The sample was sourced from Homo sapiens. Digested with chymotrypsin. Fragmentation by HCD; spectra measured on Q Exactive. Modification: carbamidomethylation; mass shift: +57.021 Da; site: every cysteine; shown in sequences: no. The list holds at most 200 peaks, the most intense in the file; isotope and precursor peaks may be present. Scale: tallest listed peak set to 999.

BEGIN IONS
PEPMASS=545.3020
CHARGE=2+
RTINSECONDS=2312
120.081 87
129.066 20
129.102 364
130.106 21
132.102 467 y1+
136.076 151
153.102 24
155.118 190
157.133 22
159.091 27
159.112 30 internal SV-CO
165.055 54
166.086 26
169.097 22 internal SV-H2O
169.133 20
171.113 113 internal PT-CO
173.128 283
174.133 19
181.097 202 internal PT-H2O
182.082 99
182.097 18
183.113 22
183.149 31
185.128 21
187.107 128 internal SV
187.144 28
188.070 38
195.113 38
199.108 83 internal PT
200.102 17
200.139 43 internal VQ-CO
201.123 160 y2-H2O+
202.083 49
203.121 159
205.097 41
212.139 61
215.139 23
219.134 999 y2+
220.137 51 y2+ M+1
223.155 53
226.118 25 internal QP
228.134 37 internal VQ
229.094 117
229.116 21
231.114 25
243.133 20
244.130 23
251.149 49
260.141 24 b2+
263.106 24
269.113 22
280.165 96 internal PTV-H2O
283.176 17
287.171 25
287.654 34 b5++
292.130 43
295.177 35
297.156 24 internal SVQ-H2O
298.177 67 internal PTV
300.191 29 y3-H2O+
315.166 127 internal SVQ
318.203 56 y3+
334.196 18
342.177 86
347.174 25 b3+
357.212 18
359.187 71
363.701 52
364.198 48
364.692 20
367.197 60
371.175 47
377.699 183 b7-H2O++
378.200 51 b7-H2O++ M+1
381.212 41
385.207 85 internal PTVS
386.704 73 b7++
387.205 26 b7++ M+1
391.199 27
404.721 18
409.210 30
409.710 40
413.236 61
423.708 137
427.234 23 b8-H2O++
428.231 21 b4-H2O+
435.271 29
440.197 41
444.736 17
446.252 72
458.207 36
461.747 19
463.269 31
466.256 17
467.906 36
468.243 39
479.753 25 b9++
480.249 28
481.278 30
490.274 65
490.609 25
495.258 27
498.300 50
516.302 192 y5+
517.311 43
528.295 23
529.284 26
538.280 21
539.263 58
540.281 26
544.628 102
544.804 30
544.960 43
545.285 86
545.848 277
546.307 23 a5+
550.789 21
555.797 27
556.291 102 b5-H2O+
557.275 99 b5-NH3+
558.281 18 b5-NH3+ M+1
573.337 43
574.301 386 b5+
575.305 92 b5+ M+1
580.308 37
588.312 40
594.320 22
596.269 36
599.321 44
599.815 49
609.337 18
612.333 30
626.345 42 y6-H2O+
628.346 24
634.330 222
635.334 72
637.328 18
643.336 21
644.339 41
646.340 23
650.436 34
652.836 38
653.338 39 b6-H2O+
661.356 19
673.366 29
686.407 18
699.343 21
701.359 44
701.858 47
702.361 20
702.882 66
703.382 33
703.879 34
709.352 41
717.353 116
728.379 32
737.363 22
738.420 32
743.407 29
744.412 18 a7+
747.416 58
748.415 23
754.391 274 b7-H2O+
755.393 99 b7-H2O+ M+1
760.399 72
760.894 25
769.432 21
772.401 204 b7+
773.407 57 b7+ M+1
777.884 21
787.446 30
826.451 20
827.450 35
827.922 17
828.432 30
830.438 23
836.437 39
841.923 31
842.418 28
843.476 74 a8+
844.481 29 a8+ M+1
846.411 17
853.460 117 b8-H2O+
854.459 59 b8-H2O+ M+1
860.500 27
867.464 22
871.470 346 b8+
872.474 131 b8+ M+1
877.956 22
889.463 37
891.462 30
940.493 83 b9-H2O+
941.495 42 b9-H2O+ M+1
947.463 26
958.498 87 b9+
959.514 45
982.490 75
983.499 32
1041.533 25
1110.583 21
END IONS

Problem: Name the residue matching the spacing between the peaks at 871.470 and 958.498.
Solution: A difference of 87.028 is observed; it matches serine (S), residue mass 87.032.

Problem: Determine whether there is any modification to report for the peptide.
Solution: Nope.

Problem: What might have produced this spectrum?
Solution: KMSVQPTVSL - very strong, 99%

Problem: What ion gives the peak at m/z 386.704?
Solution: m/z 386.704 is assigned as b7++, that is, the first 7 residues (KMSVQPT), charge 2+.

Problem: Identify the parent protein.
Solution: Nucleophosmin (NPM1, P06748), residues 80 to 89.

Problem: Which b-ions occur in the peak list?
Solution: b2, b3, b5, b7, b8 and b9.

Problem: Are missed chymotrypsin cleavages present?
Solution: No.